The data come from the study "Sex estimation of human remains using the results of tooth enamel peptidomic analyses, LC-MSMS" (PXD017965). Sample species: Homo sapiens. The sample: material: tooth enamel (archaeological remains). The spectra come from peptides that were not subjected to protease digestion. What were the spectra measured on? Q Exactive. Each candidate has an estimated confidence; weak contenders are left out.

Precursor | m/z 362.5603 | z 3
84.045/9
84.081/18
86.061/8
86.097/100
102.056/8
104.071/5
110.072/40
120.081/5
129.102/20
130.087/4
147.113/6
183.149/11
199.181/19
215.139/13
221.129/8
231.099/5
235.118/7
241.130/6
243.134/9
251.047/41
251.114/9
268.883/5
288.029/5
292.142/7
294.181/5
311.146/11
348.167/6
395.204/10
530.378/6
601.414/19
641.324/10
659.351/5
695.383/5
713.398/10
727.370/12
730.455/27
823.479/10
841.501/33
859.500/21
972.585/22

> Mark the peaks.
y1 = 147.113 | y4 = 530.378 | y5 = 601.414 | y6 = 730.455 | y7 = 859.500 | y8 = 972.585 | y1-H2O = 129.102 | y1-NH3 = 130.087 | a2 = 199.181 | int. LE-CO = 215.139 | int. LE = 243.134 | imm E-H2O = 84.045 | imm K-NH3 = 84.081 | imm L/I = 86.097 | imm E = 102.056

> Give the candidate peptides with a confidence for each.
LLEEAVRKK (0.99)